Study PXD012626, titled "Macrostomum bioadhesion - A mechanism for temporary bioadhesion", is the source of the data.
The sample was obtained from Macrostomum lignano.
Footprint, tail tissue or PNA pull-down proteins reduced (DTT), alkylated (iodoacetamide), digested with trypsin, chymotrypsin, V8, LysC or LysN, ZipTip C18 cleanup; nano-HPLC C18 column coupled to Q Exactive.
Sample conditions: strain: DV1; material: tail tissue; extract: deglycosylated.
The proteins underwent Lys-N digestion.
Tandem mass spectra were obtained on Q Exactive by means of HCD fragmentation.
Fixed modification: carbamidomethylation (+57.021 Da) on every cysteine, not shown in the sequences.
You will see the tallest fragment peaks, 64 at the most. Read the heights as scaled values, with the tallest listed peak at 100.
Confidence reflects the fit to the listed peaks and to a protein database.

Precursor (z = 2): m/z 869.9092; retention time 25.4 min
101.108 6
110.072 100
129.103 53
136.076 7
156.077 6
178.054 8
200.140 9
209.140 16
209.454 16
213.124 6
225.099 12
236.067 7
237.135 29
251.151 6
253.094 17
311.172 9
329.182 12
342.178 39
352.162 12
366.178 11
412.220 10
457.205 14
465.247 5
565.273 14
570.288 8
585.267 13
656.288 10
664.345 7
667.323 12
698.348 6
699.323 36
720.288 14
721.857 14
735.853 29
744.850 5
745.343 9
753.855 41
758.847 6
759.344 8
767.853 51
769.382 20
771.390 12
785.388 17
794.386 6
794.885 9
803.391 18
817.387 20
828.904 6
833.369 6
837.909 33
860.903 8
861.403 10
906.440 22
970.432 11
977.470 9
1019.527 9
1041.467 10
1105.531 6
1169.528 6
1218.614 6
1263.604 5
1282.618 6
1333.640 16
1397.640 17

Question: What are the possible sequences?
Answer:
1. KAEM[Oxidation]EDLHAQLDHVS (99%)

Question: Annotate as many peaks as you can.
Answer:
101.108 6 a1
110.072 100 imm H
129.103 53 ?
136.076 7 ?
156.077 6 ?
178.054 8 ?
200.140 9 b2
209.140 16 int HV-CO
209.454 16 ?
213.124 6 ?
225.099 12 int DH-CO
236.067 7 ?
237.135 29 int HV
251.151 6 int LH
253.094 17 int DH
311.172 9 b3-H2O
329.182 12 b3
342.178 39 y3
352.162 12 int DHV
366.178 11 int DLH
412.220 10 b4-CH4SO
457.205 14 y4
465.247 5 int LDHV
565.273 14 ?
570.288 8 y5
585.267 13 b10^2
656.288 10 b6-CH4SO
664.345 7 ?
667.323 12 ?
698.348 6 y6
699.323 36 b12^2
720.288 14 b6
721.857 14 ?
735.853 29 ?
744.850 5 ?
745.343 9 ?
753.855 41 ?
758.847 6 b13-H2O^2
759.344 8 b13-NH3^2
767.853 51 b13^2
769.382 20 y7
771.390 12 ?
785.388 17 ?
794.386 6 ?
794.885 9 ?
803.391 18 ?
817.387 20 b14^2
828.904 6 ?
833.369 6 b7
837.909 33 p-CH4SO^2
860.903 8 p-H2O^2
861.403 10 p-H2O^2 isotope
906.440 22 y8
970.432 11 b8
977.470 9 b9-CH4SO
1019.527 9 y9
1041.467 10 b9
1105.531 6 b10-CH4SO
1169.528 6 b10
1218.614 6 b11-CH4SO
1263.604 5 y11
1282.618 6 b11
1333.640 16 b12-CH4SO
1397.640 17 b12

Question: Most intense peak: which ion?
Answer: m/z 110.072 = imm H; the immonium ion of histidine.

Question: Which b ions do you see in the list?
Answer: b2, b3, b6, b7, b8, b9, b10, b11, b12, b13 and b14.

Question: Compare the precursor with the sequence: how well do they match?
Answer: Calculation gives m/z 869.9069, hence an error of +2.7 ppm.

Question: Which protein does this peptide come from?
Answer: Paramyosin (A0A1I8JI03), residues 1251 to 1265; number of other genes with the same peptide: 3.